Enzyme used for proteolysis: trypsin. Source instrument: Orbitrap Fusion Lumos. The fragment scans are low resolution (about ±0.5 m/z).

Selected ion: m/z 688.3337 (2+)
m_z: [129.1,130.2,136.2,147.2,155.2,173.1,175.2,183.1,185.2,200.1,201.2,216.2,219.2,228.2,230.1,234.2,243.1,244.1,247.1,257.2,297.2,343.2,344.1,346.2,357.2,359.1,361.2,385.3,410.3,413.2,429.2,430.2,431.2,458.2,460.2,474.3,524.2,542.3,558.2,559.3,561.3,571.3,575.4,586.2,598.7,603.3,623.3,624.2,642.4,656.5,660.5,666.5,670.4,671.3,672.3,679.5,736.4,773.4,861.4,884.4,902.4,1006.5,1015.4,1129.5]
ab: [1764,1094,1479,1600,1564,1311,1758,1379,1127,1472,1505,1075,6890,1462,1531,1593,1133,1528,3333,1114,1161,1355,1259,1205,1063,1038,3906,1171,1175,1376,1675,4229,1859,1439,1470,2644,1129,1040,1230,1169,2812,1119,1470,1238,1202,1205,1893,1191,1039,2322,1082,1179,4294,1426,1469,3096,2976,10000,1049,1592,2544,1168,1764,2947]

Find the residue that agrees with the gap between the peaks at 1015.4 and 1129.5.
The gap comes to 114.1. The residue that fits is asparagine (N), residue mass 114.0.

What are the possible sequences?
M[Oxidation]VNLEPDMPVSK, firm

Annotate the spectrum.
773.4,y7
219.2,a2
430.2,y4
361.2,b3
247.1,b2
679.5,precursor-H2O++
1129.5,y10
561.3,y5
474.3,b4
902.4,y8
129.1,y1-H2O
1015.4,y9
147.2,y1
234.2,y2
884.4,y8-H2O
672.3,a6
413.2,y4-NH3
343.2,b3-H2O
586.2,b5-NH3
603.3,b5
216.2,y2-H2O

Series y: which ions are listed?
y1, y2, y4, y5, y7, y8, y9 and y10.

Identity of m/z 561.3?
That's y5 at m/z 561.3, in other words the last 5 residues (MPVSK), charge 1+.